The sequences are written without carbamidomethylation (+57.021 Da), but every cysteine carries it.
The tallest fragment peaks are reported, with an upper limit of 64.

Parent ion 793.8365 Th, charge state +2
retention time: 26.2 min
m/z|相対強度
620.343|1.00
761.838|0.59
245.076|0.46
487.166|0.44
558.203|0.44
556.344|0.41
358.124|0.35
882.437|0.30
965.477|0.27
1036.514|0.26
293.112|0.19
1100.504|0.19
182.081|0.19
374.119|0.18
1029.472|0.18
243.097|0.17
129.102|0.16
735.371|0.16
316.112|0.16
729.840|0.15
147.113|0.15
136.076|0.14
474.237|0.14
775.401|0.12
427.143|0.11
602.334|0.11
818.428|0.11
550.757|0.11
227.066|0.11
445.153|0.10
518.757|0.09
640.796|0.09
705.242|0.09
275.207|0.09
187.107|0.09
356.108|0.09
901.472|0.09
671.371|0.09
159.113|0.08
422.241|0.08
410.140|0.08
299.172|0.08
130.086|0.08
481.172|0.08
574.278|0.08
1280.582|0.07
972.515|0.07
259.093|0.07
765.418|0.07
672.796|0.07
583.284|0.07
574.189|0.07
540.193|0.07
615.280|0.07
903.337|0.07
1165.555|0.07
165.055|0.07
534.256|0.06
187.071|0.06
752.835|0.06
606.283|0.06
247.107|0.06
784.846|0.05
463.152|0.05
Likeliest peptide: (+42.01)-AEDEAM(+15.99)FDPTM(+15.99)KK
Reliability: 99%
Other candidates: none close
Mods: acetylation on the N-terminus, oxidation on M6 and oxidation on M11
Elemental formula: C66H103N15O26S2
Calculated monoisotopic mass: 1585.6640 Da
Error: -3.5 ppm
Intensity explained: 79%
Cleavages seen: 10 of 12
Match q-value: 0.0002
Observed mass: 1585.658 Da
Matched peaks: y5 (620.343); precursor-CH4SO^2 (761.838); ED internal (245.076); b4 (487.166); b5 (558.203); y5-CH4SO (556.344); b3 (358.124); y7 (882.437); y8-CH4SO (965.477); y9-CH4SO (1036.514); y9 (1100.504); EDE internal (374.119); y8 (1029.472); b2 (243.097); y1-H2O (129.102); y6 (735.371); DEA internal (316.112); y1 (147.113); PTM(+15.99)K internal (474.237); y5-H2O (602.334); y9^2 (550.757); ED-H2O internal (227.066); EDEA internal (445.153); y9-CH4SO^2 (518.757); y11-CH4SO^2 (640.796); b6 (705.242); y2 (275.207); EDE-H2O internal (356.108); y6-CH4SO (671.371); y3 (422.241); M(+15.99)FD internal (410.140); y1-NH3 (130.086); AM(+15.99)FD internal (481.172); y11-CH4SO (1280.582); y11^2 (672.796); y10-CH4SO^2 (583.284); b5-H2O (540.193); y10^2 (615.280); b8-CH4SO (903.337); y10-CH4SO (1165.555); DEAM(+15.99) internal (463.152)

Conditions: Protease used: trypsin. Note that fragmentation was by HCD.